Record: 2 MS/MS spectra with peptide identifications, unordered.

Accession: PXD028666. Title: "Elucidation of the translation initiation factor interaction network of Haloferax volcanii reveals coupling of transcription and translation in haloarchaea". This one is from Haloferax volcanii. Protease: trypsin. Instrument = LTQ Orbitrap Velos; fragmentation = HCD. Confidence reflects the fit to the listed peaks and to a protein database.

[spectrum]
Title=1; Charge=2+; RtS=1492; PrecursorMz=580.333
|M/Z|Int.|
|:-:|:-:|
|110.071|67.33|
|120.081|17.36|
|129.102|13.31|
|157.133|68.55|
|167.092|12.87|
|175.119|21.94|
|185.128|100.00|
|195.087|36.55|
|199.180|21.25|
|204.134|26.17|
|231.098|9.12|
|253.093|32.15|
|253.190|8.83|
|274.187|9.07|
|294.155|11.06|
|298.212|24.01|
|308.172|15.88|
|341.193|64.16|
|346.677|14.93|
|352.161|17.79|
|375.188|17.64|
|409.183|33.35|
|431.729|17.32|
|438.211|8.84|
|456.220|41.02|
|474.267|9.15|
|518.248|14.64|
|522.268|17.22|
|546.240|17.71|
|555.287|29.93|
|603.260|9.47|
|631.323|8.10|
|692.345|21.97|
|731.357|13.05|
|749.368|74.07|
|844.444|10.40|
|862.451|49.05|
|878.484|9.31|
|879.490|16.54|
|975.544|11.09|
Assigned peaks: imm. H 110.071, y1-H2O 129.102, a2 157.133, internal GH-CO 167.092, b2 185.128, internal GH 195.087, y2 204.134, internal DH 253.093, internal GHV 294.155, b3 298.212, internal IGH 308.172, y3 341.193, y6(2+) 346.677, internal HVD 352.161, y7(2+) 375.188, internal GHVD 409.183, y8(2+) 431.729, y4-H2O 438.211, y4 456.220, y5 555.287, y6 692.345, y7-H2O 731.357, y7 749.368, y8-H2O 844.444, y8 862.451, y9 975.544
Peptide: LAIIGHVDHGK
Match confidence: 99%
Next best: none in contention

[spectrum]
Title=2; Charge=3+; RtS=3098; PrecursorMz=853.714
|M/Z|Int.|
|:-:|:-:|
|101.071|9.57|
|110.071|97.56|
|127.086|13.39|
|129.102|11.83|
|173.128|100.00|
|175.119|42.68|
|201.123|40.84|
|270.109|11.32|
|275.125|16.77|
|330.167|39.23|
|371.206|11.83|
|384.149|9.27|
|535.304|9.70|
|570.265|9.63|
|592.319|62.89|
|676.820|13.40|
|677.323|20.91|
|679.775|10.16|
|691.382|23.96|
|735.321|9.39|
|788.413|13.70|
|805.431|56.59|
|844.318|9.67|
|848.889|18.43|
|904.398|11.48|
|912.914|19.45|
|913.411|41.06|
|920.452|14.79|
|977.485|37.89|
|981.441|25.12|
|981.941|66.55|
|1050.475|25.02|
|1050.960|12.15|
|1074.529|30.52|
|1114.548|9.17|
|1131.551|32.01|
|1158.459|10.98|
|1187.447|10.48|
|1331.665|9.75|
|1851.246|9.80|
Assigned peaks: imm. Q 101.071, imm. H 110.071, a2 173.128, y1 175.119, b2 201.123, internal PGD 270.109, internal HH 275.125, b3 330.167, y3-NH3 371.206, internal PGDN 384.149, y4 535.304, y5 592.319, y6 691.382, b6 735.321, y7-NH3 788.413, y7 805.431, y17-NH3(2+) 904.398, y17(2+) 912.914, y17(2+) M+1 913.411, y8 920.452, y9 977.485, y18(2+) 981.441, y10 1074.529, y11-NH3 1114.548, y11 1131.551
Peptide: TVEMHHEEVDQAGPGDNVGFNVR + a sodium ion in place of a proton (+21.982 Da) (site open)
Match confidence: 90%
Next best: none in contention